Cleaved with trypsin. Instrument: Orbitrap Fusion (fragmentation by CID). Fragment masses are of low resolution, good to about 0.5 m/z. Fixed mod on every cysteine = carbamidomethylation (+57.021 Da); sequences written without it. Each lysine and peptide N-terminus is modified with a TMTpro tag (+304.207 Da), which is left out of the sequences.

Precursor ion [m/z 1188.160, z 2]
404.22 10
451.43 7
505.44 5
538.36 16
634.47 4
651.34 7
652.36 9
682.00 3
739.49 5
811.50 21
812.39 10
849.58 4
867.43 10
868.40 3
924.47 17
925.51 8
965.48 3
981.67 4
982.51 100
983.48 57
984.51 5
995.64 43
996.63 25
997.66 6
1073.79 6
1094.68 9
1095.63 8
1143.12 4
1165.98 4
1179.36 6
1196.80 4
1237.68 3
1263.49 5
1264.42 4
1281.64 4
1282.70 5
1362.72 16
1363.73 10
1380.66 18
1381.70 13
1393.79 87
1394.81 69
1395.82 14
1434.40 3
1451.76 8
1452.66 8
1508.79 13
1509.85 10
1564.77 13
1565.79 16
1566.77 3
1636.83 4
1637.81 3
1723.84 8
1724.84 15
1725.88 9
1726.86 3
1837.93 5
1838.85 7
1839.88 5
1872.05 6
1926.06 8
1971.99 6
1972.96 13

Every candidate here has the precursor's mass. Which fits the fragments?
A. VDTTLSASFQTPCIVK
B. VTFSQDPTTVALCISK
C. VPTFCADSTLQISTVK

Answer: B
Ion matches (b and y): 3 for A, 24 for B and 8 for C.

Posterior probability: 99%
Ions assigned: y1+ +K 451.43, y2+ +S 538.36, y3+ +I 651.34, y4+ +C 811.50, y5+ +L 924.47, y6+ +A 995.64, y7+ +V 1094.68, y10+ +PTT 1393.79, y11+ +D 1508.79, y12+ +Q 1636.83, y13+ +S 1723.84, y15+ +TF 1971.99, b1+ +V 404.22, b2+ +T 505.44, b3+ +F 652.36, b4+ +S 739.49, b5+ +Q 867.43, b6+ +D 982.51, b9+ +PTT 1281.64, b10+ +V 1380.66, b11+ +A 1451.76, b12+ +L 1564.77, b13+ +C 1724.84, b14+ +I 1837.93, b5-H2O+ 849.58, b6-NH3+ 965.48, b9-H2O+ 1263.49, b10-H2O+ 1362.72, parent-H2O++ 1179.36, y4+ isotope 812.39, b5+ isotope 868.40, y5+ isotope 925.51, b6+ isotope 983.48, y6+ isotope 996.63, y7+ isotope 1095.63, b9-H2O+ isotope 1264.42, b10-H2O+ isotope 1363.73, b10+ isotope 1381.70, y10+ isotope 1394.81, b11+ isotope 1452.66, y11+ isotope 1509.85, y12+ isotope 1637.81, b13+ isotope 1725.88, b14+ isotope 1838.85